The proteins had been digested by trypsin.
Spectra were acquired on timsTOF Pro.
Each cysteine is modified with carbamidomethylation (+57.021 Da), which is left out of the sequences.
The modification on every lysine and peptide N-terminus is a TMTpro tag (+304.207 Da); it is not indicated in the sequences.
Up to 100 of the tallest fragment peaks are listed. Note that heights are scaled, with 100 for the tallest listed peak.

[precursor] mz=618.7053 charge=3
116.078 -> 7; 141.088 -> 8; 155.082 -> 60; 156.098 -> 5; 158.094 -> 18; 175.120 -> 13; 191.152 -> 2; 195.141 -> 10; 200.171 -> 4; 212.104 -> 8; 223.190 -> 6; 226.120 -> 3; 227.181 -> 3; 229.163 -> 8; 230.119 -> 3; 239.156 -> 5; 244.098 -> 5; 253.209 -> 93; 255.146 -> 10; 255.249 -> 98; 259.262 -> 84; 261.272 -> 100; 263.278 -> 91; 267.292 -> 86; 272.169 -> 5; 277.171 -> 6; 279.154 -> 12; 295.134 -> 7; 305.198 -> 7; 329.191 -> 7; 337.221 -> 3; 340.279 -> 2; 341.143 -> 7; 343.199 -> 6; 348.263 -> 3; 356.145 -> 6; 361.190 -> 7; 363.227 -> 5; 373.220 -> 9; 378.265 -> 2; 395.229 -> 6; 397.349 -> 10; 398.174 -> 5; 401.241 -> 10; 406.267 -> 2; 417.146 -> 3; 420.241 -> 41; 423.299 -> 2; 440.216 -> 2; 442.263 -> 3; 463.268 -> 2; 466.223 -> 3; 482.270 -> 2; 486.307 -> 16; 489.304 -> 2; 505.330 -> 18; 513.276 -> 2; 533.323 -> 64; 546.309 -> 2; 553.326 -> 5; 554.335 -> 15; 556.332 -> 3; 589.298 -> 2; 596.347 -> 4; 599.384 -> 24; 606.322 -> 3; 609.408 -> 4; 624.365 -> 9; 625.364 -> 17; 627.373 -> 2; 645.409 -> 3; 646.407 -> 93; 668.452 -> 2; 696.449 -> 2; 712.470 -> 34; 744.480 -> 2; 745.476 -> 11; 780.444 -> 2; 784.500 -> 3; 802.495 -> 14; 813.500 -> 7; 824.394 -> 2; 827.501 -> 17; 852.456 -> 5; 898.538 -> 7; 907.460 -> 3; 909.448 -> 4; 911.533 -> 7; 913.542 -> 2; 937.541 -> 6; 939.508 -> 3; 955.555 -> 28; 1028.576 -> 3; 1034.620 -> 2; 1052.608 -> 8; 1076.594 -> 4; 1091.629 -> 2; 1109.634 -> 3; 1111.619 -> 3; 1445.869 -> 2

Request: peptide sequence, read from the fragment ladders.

The precursor is at m/z 618.7053, its charge is 3+, and its neutral mass is 1853.094 Da.

In the y series, reading runs from the C-terminus and begins at water plus a proton (19.018):
y1 175.120: +156.102 = R
y2 272.169: +97.049 = P
y3 373.220: +101.051 = T
y4 486.307: +113.087 = L/I
y5 599.384: +113.077 = L/I
y6 712.470: +113.086 = L/I
y7 827.501: +115.031 = D
y8 898.538: +71.037 = A
y9 955.555: +57.017 = G
y10 1052.608: +97.053 = P
y11 1109.634: +57.026 = G
From the last y ion up to MH+: 744.47 = a gap of unknown composition

For the b series, read from the N-terminus and start from a proton (1.007):
b1 420.241: +419.234 = D with the terminal +304.21
b2 533.323: +113.082 = L/I
b3 646.407: +113.084 = L/I
b4 745.476: +99.069 = V
b5 802.495: +57.019 = G

The matched sequence, DLLVGPGADLLLTPR, has a theoretical mass of 1853.095 Da. Caveat: nothing in these steps tells L from I.

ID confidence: very strong, 99%
Explained peaks: 175.120 (y(1)), 272.169 (y(2)), 373.220 (y(3)), 486.307 (y(4)), 599.384 (y(5)), 712.470 (y(6)), 827.501 (y(7)), 898.538 (y(8)), 955.555 (y(9)), 1052.608 (y(10)), 1109.634 (y(11)), 420.241 (b(1)), 533.323 (b(2)), 646.407 (b(3)), 745.476 (b(4)), 802.495 (b(5)), 158.094 (y(1)-17), 255.146 (y(2)-17), 937.541 (y(9)-18), 1034.620 (y(10)-18), 1091.629 (y(11)-18), 546.309 (y(11)-18^2), 596.347 (y(12)-17^2), 784.500 (b(5)-18), 505.330 (a(2)), 212.104 (int. GPG), 226.120 (int. PGA), 341.143 (int. PGAD)